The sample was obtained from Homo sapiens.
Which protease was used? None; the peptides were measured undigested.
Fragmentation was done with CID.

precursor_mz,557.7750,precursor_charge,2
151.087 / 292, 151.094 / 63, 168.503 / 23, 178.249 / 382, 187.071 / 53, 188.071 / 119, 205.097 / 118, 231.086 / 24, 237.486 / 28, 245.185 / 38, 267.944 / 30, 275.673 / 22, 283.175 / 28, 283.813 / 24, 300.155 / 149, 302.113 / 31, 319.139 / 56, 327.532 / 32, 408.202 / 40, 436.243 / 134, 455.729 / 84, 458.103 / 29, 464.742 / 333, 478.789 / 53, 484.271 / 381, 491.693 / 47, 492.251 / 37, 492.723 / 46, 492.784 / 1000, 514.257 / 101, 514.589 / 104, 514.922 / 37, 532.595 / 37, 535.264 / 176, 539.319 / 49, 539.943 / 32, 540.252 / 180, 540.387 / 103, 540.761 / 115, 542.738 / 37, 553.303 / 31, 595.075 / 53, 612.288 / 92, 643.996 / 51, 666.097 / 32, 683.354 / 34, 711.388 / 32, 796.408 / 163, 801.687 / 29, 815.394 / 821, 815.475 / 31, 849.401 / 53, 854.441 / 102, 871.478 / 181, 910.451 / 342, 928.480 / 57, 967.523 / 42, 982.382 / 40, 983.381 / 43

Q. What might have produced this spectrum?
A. GELPRGWNW [high]

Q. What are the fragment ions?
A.
y(1)	205.097
y(2)	319.139
y(6)	815.394
y(6)++	408.202
y(7)	928.480
y(7)++	464.742
b(2)	187.071
b(3)	300.155
b(5)	553.303
b(7)	796.408
b(8)	910.451
b(8)++	455.729
y(2)-NH3	302.113

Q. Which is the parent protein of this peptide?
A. RWD domain-containing protein 4 (RWDD4, Q6NW29), residues 164 to 172.

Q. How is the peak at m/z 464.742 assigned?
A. The peak at m/z 464.742 comes from y(7)++, that is, the last 7 residues (LPRGWNW), charge 2+.

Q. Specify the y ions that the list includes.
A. y1, y2, y6 and y7.